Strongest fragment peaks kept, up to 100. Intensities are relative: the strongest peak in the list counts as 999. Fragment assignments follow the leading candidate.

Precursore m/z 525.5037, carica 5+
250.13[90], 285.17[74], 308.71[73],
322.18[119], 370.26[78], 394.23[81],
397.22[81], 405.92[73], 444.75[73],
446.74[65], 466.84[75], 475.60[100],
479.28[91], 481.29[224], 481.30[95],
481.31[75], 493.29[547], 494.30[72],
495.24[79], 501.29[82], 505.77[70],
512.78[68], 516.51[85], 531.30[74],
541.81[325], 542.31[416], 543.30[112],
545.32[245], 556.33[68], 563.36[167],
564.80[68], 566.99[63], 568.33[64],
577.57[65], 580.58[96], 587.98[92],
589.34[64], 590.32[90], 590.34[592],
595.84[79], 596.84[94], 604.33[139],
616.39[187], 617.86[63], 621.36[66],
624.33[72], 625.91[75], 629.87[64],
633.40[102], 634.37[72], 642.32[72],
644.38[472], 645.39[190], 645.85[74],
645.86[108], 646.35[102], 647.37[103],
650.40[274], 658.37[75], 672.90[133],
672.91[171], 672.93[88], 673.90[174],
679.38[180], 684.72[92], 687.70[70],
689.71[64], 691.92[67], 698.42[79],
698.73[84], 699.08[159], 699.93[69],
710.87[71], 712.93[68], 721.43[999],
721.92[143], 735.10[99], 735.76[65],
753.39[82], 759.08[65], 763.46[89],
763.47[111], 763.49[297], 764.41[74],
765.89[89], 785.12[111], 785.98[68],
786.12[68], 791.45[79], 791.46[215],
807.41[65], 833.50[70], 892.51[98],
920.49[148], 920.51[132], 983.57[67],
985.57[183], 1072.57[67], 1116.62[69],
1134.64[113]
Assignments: 322.18 = y2; 563.36 = y4; 650.40 = y5; 763.49 = y6; 1134.64 = y9; 672.90 = y11++; 721.43 = y12++; 481.29 = y12+++; 698.42 = y17+++; 687.70 = b18+++; 712.93 = y12-NH3++; 642.32 = b6-NH3; 501.29 = int(LMQK); 679.38 = int(PPINEK)
Possible identities:
* SALMQKFTFKPPINEKLSLKFR (prob. 90%)
Molecular formula: C123H199N31O30S
Theoretical neutral mass: 2622.4720 Da
Precursor error: +3.9 ppm
Cleavages seen: 8 of 21
Protein: Cytochrome P450 2J5 (Cyp2j5, O54749)
Taxon: Mus musculus
Neutral mass: 2622.482 Da
Order not fixed by the main ion series: S1-Q5, K6-K10, P12-I13, N14-K16, L19-K20, F21-R22

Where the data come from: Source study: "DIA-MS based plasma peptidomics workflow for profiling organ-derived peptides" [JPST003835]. In terms of species, the sample is from Mus musculus. Sample details: material: liver; extract: endogenous peptide extract. The workflow contained no protease digestion step. Spectra were acquired on timsTOF HT.